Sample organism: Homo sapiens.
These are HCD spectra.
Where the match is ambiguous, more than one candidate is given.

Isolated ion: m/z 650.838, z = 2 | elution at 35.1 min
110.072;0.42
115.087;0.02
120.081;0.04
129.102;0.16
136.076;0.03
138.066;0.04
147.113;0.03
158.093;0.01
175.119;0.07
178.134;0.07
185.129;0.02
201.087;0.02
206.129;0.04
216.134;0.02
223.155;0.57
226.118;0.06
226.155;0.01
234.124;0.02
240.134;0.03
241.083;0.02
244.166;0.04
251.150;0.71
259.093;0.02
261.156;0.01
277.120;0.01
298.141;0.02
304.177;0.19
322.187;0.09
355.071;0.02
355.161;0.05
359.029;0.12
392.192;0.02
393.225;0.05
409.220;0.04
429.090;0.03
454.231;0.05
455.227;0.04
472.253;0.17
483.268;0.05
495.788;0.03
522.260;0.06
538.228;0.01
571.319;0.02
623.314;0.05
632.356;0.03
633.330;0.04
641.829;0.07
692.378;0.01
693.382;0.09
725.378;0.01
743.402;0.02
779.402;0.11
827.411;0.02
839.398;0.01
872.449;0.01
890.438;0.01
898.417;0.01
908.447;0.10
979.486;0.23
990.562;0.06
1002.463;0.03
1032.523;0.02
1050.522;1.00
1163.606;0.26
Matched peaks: 1050.52 = y9, 251.15 = b2, 223.16 = a2, 110.07 = immonium H, 1163.61 = y10, 979.49 = b9, 304.18 = b3-H2O, 779.40 = y6, 908.45 = y7, 322.19 = b3, 175.12 = y1, 641.83 = parent-H2O^2+, 393.23 = b4, 633.33 = y5-NH3, 409.22 = y3, 120.08 = immonium F, 632.36 = y5-H2O, 241.08 = internal EE-H2O, 201.09 = internal AE, 259.09 = internal EE, 392.19 = y3-NH3, 185.13 = internal LA, 890.44 = y7-H2O, 158.09 = y1-NH3
Peptide: HLAAEEQLSFR, probability 0.99
PTMs: none
Molecular formula: C57H89N17O18
Calculated monoisotopic mass: 1299.6571 Da
Matched intensity: 72%
From protein: T-cell surface glycoprotein CD1e, membrane-associated (CD1E, P15812)
Protein's organism: Homo sapiens
Neutral mass: 1299.661 Da
Order not shown by the fragments: E6-L8